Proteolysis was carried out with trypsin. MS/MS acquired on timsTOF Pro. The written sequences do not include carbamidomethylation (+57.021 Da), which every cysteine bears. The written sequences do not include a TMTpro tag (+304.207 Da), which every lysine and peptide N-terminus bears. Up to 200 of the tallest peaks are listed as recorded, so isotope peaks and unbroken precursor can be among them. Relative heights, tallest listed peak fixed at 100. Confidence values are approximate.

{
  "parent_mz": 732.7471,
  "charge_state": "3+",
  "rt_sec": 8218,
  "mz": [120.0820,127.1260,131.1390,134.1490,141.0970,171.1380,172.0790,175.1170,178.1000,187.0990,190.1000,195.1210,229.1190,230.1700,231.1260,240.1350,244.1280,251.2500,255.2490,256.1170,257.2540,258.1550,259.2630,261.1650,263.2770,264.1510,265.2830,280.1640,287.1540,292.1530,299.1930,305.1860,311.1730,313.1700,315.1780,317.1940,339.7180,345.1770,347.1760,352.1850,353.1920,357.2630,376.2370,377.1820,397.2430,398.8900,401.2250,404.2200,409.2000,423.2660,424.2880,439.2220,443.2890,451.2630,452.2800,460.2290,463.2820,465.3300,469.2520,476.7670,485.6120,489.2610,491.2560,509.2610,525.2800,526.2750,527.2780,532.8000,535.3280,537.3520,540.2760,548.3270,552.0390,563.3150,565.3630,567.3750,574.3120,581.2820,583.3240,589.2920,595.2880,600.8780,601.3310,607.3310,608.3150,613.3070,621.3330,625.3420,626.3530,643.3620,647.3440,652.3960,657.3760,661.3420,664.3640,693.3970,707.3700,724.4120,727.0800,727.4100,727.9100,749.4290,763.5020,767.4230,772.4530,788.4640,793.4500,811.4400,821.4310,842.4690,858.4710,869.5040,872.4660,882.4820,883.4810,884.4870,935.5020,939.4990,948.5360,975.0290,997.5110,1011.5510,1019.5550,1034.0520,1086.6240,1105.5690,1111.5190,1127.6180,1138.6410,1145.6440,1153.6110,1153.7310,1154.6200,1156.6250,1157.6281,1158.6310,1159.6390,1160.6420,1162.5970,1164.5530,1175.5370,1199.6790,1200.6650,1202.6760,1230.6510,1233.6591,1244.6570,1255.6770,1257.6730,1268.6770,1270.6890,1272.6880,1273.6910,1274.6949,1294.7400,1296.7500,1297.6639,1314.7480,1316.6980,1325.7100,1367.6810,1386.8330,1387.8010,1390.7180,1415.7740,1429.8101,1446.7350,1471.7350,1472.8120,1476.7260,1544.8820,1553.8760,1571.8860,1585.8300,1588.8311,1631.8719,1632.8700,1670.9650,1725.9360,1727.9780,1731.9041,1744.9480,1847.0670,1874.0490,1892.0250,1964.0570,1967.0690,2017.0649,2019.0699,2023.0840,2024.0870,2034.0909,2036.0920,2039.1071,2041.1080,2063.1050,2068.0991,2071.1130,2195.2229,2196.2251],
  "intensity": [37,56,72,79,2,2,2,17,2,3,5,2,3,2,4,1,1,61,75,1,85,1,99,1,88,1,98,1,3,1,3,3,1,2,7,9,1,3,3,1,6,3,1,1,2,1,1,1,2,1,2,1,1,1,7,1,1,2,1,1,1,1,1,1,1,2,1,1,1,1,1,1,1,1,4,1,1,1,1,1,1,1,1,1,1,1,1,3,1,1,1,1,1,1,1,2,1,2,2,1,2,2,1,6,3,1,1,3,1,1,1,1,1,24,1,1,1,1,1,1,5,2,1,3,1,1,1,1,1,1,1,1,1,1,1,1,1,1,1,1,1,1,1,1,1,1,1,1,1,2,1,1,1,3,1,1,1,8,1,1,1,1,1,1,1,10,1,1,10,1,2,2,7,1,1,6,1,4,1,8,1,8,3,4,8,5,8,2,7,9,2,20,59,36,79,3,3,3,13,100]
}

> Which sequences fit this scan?
FISDKDASVVGFFR
Posterior probability: 99%

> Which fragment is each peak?
120.0820,F immonium
127.1260,reporter ion
131.1390,reporter ion
134.1490,reporter ion
175.1170,y1
313.1700,y5++
424.2880,a1
452.2800,b1
469.2520,y3
526.2750,y4
527.2780,y4 13C
565.3630,b2
608.3150,y5-NH3
625.3420,y5
652.3960,b3
693.3970,b7++
724.4120,y6
727.0800,parent-NH3+++
727.4100,parent-NH3+++ 13C
727.9100,b8-H2O++
767.4230,b4
811.4400,y7
882.4820,y8
883.4810,y8 13C
997.5110,y9
1011.5510,b13++
1296.7500,b6-H2O
1314.7480,b6
1429.8101,y10
1472.8120,b8
1553.8760,b9-H2O
1571.8860,b9
1631.8719,y12
1632.8700,y12 13C
1670.9650,b10
1727.9780,b11
1744.9480,y13
2196.2251,parent

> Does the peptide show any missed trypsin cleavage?
Missed cleavage count: 1; located after K5.